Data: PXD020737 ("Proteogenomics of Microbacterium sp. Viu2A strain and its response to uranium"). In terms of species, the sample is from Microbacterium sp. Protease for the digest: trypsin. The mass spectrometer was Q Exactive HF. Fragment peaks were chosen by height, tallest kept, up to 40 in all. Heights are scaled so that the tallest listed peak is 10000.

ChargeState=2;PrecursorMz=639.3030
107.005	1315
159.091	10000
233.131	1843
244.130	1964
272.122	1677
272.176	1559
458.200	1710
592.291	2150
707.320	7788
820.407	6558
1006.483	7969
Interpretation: DGVWIDSQTEK (90%)
Matched intensity: 89%
Bond coverage: 4 of 10
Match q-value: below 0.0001
From protein: Uncharacterized protein (F6W70_09220, A0A4Y4B7N7)
Position in protein: 71-81
Precursor neutral mass: 1276.591 Da
Residues the ladder does not order: D1-V3, S7-K11
Matched peaks: 592.29 = y5, 707.32 = y6, 820.41 = y7, 1006.48 = y8, 272.12 = b3, 458.20 = b4, 244.13 = a3, 159.09 = immonium W